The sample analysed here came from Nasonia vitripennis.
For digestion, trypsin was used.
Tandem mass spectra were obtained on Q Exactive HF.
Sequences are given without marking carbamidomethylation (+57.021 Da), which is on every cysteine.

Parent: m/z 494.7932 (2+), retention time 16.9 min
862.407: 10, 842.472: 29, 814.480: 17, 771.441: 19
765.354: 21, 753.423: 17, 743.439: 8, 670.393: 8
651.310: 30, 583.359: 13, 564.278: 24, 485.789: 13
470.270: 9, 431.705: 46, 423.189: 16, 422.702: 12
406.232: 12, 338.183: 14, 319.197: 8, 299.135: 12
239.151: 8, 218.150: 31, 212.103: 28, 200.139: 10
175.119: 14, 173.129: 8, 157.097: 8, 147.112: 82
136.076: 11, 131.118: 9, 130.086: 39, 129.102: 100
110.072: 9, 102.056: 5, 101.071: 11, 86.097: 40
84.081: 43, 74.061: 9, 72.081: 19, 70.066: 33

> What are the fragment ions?
y(1) +K: 147.112
y(2) +A: 218.150
y(3) +T: 319.197
y(4) +S: 406.232
b(4): 470.270
b(5) +I: 583.359
b(6) +S: 670.393
b(7) +T: 771.441
b(8) +A: 842.472
y(1)-H2O: 129.102
y(1)-NH3: 130.086
y(2)-H2O: 200.139
b(2)-NH3: 239.151
b(7)-H2O: 753.423
a(7): 743.439
a(8): 814.480
p-H2O 2+: 485.789
imm. V: 72.081
imm. T: 74.061
imm. K-NH3: 84.081
imm. L/I: 86.097

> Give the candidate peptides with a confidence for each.
VRDVISTAK (almost certain)

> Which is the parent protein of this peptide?
Microtubule-actin cross-linking factor 1 (A0A7M7Q4I4), residues 6392 to 6400.

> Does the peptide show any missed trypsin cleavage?
Total missed: 1 (after R2).